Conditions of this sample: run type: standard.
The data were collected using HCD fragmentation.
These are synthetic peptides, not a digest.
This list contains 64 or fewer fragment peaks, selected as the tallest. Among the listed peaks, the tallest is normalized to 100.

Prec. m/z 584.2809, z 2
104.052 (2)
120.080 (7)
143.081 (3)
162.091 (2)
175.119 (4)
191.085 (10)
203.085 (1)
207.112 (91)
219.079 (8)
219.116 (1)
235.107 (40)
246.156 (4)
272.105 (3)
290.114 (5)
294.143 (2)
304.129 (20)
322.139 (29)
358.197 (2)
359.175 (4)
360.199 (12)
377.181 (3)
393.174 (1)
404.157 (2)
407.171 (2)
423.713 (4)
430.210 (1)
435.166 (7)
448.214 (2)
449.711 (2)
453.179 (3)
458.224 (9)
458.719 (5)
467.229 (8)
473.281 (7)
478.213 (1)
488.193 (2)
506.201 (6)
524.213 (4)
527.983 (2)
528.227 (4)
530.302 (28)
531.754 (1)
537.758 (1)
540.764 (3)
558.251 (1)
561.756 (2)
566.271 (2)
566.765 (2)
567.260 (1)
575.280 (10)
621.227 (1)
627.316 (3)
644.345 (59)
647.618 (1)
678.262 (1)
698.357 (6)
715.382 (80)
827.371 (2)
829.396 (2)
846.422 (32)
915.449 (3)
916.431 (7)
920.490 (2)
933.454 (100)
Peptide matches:
  SFSMANGLNAR [secure]
Modifications: none; Elemental formula: C48H78N16O16S; Share of listed intensity explained: 93%
Matched peaks: 104.052 is M immonium; 120.080 is F immonium; 175.119 is y1; 191.085 is int. SM-CO; 203.085 is int. MA; 207.112 is a2; 219.079 is int. SM; 235.107 is b2; 246.156 is y2; 272.105 is int. SMA-H2O; 290.114 is int. SMA; 294.143 is a3; 304.129 is b3-H2O; 322.139 is b3; 358.197 is y7(2+); 360.199 is y3; 404.157 is int. SMAN; 423.713 is y8(2+); 435.166 is b4-H2O; 453.179 is b4; 458.224 is y9-H2O(2+); 458.719 is y9-NH3(2+); 467.229 is y9(2+); 473.281 is y4; 506.201 is b5-H2O; 524.213 is b5; 530.302 is y5; 531.754 is y10-H2O(2+); 540.764 is y10(2+); 575.280 is p-H2O(2+); 621.227 is b6-NH3; 627.316 is y6-NH3; 644.345 is y6; 698.357 is y7-NH3; 715.382 is y7; 829.396 is y8-NH3; 846.422 is y8; 915.449 is y9-H2O; 916.431 is y9-NH3; 933.454 is y9